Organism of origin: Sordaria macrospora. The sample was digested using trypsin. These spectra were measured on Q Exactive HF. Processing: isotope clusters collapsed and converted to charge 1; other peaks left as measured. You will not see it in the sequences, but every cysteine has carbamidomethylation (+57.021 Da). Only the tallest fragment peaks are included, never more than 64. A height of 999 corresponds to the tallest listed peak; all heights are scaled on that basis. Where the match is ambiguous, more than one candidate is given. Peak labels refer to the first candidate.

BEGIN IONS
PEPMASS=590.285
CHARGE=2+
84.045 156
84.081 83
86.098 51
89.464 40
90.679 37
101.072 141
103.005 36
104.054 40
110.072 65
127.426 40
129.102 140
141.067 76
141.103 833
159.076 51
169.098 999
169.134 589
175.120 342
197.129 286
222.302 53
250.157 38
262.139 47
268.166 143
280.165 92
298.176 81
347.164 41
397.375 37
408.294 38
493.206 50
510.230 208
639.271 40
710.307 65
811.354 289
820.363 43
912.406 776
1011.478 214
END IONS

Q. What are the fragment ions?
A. 175.120 y1, 347.164 y3, 510.230 y4, 639.271 y5, 710.307 y6, 811.354 y7, 912.406 y8, 1011.478 y9, 169.098 b2, 268.166 b3, 493.206 y4-NH3, 250.157 b3-H2O, 141.103 a2, 169.134 internal PV-CO, 197.129 internal PV, 280.165 internal PVT-H2O, 298.176 internal PVT, 84.045 imm E-H2O

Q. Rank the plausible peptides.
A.
1. APVTTAEYGDR (confidence 99%)